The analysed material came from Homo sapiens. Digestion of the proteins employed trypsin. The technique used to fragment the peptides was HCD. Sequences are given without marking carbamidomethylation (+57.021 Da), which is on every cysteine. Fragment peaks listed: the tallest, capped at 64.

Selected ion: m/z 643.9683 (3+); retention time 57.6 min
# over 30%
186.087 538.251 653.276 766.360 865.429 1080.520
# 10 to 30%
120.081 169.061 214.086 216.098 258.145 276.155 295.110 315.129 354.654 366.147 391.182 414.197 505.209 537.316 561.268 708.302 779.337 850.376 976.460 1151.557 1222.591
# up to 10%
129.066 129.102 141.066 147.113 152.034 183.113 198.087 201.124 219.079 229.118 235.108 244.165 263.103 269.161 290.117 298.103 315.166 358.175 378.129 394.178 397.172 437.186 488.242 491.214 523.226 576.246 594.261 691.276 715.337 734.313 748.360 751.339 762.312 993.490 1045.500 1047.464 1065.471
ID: GQEVFM[+15.9949]AASQVLDFDEK
Assignment confidence: 99%
Alternative assignments: none in contention
Chemical formula: C84H128N20O30S
Theoretical neutral mass: 1928.8826 Da
Cleavages seen: 15 of 16
Measured neutral mass: 1928.883 Da
Order not fixed by the main ion series: G1-Q2
Annotation:
120.081  immonium F
129.102  y1-H2O
147.113  y1
169.061  b2-NH3
186.087  b2
198.087  internal SQ-H2O
201.124  internal EV-CO
216.098  internal SQ
219.079  internal M[+15.9949]A
229.118  internal EV
235.108  internal DF-CO
258.145  y2-H2O
263.103  internal DF
276.155  y2
290.117  internal M[+15.9949]AA
295.110  internal FM[+15.9949]
298.103  b3-NH3
315.129  b3
315.166  internal SQV
358.175  internal AASQ
366.147  internal FM[+15.9949]A
378.129  internal DFD
391.182  y3
394.178  internal VFM[+15.9949]
397.172  b4-NH3
414.197  b4
437.186  internal FM[+15.9949]AA
488.242  y8-H2O^2+
491.214  internal LDFD
538.251  y4
561.268  b5
653.276  y5
691.276  b6-NH3
708.302  b6
715.337  b7-CH4SO
751.339  a7
762.312  b7-NH3
766.360  y6
779.337  b7
850.376  b8
865.429  y7
976.460  y8-NH3
993.490  y8
1047.464  b10-H2O
1065.471  b10
1080.520  y9
1151.557  y10
1222.591  y11